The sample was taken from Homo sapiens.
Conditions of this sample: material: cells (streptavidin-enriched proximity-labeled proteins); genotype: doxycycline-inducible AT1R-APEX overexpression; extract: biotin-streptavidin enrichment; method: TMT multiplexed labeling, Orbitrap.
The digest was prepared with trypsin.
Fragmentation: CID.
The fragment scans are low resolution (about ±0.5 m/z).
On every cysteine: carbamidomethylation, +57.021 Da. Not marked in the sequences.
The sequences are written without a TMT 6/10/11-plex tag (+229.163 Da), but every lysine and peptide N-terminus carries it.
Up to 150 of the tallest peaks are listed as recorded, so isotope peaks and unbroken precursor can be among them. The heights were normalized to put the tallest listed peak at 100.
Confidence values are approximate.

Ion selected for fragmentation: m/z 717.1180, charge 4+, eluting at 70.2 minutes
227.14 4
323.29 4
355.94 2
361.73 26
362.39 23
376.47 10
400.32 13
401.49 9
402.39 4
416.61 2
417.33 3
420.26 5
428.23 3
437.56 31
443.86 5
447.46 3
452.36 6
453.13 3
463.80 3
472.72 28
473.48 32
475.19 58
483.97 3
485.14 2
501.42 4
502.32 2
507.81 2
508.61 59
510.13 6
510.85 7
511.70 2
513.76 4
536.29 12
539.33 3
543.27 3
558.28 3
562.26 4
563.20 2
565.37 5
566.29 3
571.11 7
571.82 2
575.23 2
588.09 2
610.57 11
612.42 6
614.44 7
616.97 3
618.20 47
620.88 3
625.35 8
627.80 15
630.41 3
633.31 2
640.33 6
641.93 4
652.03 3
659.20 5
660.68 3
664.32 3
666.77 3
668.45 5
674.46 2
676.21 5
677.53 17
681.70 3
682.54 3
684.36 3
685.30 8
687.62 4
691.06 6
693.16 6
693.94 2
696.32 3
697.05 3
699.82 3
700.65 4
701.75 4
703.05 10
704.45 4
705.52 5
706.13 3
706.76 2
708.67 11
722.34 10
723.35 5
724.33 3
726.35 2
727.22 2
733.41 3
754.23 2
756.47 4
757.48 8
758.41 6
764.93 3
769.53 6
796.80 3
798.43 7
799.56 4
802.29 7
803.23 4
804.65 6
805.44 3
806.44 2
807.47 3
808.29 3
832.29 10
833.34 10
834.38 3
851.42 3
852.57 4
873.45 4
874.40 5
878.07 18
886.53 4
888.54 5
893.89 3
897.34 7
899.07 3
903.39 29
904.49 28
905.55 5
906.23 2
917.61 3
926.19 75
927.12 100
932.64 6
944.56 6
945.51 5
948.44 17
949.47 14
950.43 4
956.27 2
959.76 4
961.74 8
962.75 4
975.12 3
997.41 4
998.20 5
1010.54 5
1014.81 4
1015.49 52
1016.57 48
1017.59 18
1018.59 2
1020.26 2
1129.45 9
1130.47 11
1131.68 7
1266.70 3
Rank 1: GLTWDAAAPPGPAPWEAPEPPQPQR
Conf.: 0.99
Modifications: only the fixed ones
Elemental formula: C129[13C]4H194N33[15N]O37
Calculated mass: 2864.4449 Da
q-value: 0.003
Precursor neutral mass: 2864.443 Da
Order not shown by the fragments: G1-T3, W4-A6, P9-G11, P12-A17, P21-R25
Matched peaks: 625.35 = y5, 722.34 = y6, 361.73 = y6(2+), 851.42 = y7, 948.44 = y8, 475.19 = y8(2+), 926.19 = y17(2+), 501.42 = b3, 873.45 = b6, 437.56 = b6(2+), 944.56 = b7, 472.72 = b7(2+), 1015.49 = b8, 508.61 = b8(2+), 1266.70 = b11, 833.34 = y7-H2O, 1130.47 = y10-H2O, 473.48 = a3, 400.32 = y3 or b2, 723.35 = y6 iso1